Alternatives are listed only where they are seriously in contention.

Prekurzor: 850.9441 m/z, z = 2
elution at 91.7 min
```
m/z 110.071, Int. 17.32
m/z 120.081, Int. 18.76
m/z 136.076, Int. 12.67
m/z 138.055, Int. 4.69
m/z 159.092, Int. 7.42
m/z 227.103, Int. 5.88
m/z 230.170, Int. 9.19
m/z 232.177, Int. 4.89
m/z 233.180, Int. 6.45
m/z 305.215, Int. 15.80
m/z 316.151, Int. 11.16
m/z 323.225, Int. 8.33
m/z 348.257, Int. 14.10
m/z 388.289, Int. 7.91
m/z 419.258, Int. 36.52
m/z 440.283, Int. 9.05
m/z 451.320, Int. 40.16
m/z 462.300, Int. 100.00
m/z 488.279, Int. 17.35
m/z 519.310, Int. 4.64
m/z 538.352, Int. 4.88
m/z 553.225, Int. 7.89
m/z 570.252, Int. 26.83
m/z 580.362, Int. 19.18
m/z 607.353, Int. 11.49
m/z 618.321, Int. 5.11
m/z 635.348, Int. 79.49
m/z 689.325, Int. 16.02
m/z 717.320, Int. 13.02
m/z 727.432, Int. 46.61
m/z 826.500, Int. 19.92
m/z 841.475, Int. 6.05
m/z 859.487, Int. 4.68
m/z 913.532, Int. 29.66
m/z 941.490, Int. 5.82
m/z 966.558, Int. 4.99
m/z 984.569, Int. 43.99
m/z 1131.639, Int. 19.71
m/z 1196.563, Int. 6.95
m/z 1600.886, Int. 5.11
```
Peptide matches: {"(+304.21)-NC(+47.98)FASVFEK(+304.21)": 0.90}
PTMs: a TMTpro tag on the N-terminus, trioxidation on C2 and a TMTpro tag on K9
Elemental formula: C63[13C]14H119N13[15N]4O23S
Matched intensity: 49%
Explained peaks:
- Imm-F, 120.081
- intact tag, 305.215
- b1, 419.258
- y1, 451.320
- b2-NH3, 553.225
- b2, 570.252
- y2, 580.362
- a3, 689.325
- b3, 717.320
- y3, 727.432
- y4, 826.500
- y5, 913.532
- y6-H2O, 966.558
- y6, 984.569
- y7, 1131.639

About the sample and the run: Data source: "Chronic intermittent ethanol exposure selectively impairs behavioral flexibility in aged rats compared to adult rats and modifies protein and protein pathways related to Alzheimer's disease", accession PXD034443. Source organism: Rattus norvegicus. The sample: material: hippocampus; time: aged (70 weeks old at start); tmt mix: ethanol gavage and water gavage rats; fraction: 7. Digestion protease: trypsin. Spectrometer: Q Exactive HF.